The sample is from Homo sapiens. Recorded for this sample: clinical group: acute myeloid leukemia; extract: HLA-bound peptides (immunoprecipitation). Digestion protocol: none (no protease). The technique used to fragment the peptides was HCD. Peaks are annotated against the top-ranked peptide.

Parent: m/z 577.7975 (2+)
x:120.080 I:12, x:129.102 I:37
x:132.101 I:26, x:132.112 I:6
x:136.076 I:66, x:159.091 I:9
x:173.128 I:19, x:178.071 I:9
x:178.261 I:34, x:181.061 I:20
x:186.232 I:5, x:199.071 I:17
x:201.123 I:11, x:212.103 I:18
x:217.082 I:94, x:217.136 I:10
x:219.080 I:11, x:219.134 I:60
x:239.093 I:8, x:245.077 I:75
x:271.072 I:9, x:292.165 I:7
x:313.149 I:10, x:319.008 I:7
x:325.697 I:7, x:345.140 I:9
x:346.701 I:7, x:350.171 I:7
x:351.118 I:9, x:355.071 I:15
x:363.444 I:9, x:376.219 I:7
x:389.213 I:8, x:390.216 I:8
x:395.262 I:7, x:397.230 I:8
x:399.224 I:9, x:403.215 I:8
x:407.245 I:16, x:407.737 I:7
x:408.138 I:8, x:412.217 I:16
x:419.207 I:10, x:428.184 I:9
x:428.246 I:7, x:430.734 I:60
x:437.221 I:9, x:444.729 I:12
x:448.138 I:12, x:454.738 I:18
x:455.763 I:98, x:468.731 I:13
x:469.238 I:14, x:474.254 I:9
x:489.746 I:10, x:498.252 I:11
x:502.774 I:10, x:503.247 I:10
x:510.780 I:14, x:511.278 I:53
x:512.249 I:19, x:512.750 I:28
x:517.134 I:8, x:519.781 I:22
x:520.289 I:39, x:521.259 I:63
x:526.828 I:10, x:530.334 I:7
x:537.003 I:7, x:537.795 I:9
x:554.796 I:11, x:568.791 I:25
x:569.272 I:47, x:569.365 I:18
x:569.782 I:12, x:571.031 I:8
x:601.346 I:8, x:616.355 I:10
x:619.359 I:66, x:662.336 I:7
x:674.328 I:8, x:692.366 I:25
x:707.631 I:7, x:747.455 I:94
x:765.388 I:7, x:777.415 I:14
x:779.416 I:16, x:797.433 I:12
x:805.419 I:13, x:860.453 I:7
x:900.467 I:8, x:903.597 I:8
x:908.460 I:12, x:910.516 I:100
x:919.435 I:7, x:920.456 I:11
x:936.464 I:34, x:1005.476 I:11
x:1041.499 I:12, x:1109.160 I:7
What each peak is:
| m/z | ion |
|---|---|
| 132.101 | y1 +L |
| 219.134 | y2 +S |
| 350.171 | y3 +M |
| 619.359 | y5 +RL |
| 747.455 | y6 +K |
| 910.516 | y7 +Y |
| 455.763 | y7++ |
| 520.289 | y8++ +E |
| 245.077 | b2 +DE |
| 408.138 | b3 +Y |
| 805.419 | b6 +KRL |
| 403.215 | b6++ |
| 936.464 | b7 +M |
| 468.731 | b7++ |
| 512.249 | b8++ +S |
| 201.123 | y2-H2O |
| 601.346 | y5-H2O |
| 511.278 | y8-H2O++ |
| 674.328 | b5-H2O |
| 919.435 | b7-NH3 |
| 1005.476 | b8-H2O |
| 503.247 | b8-H2O++ |
| 217.082 | a2 |
| 908.460 | a7 |
| 568.791 | parent-H2O++ |
| 219.080 | MS internal |
| 292.165 | YK internal |
| 136.076 | immonium Y |
Assignment: DEYKRLMSL, 99%
Mods: none; Precursor mass error: +0.3 ppm; Share of listed intensity explained: 50%; Cleavages seen: 7 of 8; Protein match: Sarcosine dehydrogenase, mitochondrial (SARDH, Q9UL12); Protein positions: 163-171; Organism: Homo sapiens; Observed mass: 1153.580 Da